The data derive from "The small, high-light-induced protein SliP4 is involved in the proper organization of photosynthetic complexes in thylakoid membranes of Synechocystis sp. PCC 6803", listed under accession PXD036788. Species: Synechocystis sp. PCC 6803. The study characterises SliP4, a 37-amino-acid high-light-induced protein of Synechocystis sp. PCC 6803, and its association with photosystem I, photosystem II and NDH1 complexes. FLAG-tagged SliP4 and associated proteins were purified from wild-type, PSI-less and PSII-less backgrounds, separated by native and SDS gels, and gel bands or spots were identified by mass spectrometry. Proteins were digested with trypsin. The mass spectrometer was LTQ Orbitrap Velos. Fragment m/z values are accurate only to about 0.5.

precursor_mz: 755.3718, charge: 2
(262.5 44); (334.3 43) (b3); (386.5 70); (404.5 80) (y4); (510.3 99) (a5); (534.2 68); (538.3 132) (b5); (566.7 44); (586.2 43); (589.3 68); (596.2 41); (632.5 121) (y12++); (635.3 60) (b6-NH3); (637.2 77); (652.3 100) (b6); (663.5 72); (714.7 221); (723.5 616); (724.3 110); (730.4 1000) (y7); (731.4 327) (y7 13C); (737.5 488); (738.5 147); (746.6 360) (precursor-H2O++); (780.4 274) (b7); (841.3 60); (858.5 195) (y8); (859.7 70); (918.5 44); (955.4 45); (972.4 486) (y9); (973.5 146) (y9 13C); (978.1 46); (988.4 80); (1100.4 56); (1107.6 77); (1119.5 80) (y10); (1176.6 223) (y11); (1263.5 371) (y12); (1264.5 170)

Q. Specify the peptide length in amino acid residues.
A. It contains 14 residues.

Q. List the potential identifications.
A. M(ox)VSGFNQPTQGTVK (0.99)